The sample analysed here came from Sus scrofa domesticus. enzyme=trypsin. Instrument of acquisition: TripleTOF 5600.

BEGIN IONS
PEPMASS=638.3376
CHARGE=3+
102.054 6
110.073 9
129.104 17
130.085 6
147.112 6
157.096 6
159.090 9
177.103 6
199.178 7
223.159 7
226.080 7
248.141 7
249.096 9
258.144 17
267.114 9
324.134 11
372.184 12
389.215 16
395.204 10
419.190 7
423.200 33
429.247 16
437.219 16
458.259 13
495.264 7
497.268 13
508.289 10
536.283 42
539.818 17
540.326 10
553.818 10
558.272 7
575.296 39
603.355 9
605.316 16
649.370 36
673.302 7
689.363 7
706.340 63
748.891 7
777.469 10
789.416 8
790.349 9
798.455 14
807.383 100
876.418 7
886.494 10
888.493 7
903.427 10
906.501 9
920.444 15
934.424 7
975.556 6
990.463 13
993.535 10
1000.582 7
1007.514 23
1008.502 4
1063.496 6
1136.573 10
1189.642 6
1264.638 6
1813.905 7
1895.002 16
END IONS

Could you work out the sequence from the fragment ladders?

Precursor at m/z 638.3376 and 3+, hence neutral mass 1911.991 Da.

The y ions, taken from the C-terminus, build up from water plus a proton (19.018):
y1 147.112: +128.094 = K
y3 389.215: +242.103 = tentatively N + Q, order unknown
y4 575.296: +186.081 = W
y5 706.340: +131.044 = M
y6 807.383: +101.043 = T
y8 1007.514: +200.131 = tentatively L/I + S, or T + V, order unknown
y10 1264.638: +257.124 = tentatively A + W, or E + K, order unknown
From the last y ion to the intact peptide (MH+): 648.36 = an unassigned stretch

b ladder, starting at 1.007 for a proton, read from the N-terminus:
b(n) 157.096: +156.089 = tentatively R, or G + V, order unknown
b(n) 423.200: +266.104 = tentatively E + H, order unknown
b(n) 536.283: +113.083 = L/I
b(n) 649.370: +113.087 = L/I
b(n) 777.469: +128.099 = K
b(n) 906.501: +129.032 = E
b(n) 993.535: +87.034 = S

b 993.535 plus y 807.383 differs from the neutral mass plus two protons by 113.09 = L/I

These steps get as far as [156.089 Da][266.104 Da]LLKESLTMW[242.103 Da]K, leaving the gaps open. Read L as L or I.

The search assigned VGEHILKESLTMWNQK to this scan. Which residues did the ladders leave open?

VG weighs 156.090, for the gap of 156.089.
EH weighs 266.102, for the gap of 266.104.
NQ weighs 242.102, for the gap of 242.103.
Peptide mass: 1911.988 Da (calculated).

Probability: 0.99
Peak assignments: y1 (147.112) | y3 (389.215) | y4 (575.296) | y5 (706.340) | y6 (807.383) | y8 (1007.514) | y10 (1264.638) | y11²⁺ (689.363) | y15 (1813.905) | y15³⁺ (605.316) | b2 (157.096) | b4 (423.200) | b5 (536.283) | b6 (649.370) | b7 (777.469) | b8 (906.501) | b9 (993.535) | b9²⁺ (497.268) | b10²⁺ (553.818) | y1-NH3 (130.085) | y3-NH3 (372.184) | y4-NH3 (558.272) | y6-NH3 (790.349) | y7-NH3 (903.427) | y8-NH3 (990.463) | b8-H2O (888.493) | b11-H2O (1189.642) | a2 (129.104) | a3 (258.144) | a4 (395.204) | a5 (508.289) | internal LKES (458.259) | imm(E) (102.054) | imm(H) (110.073) | imm(W) (159.090)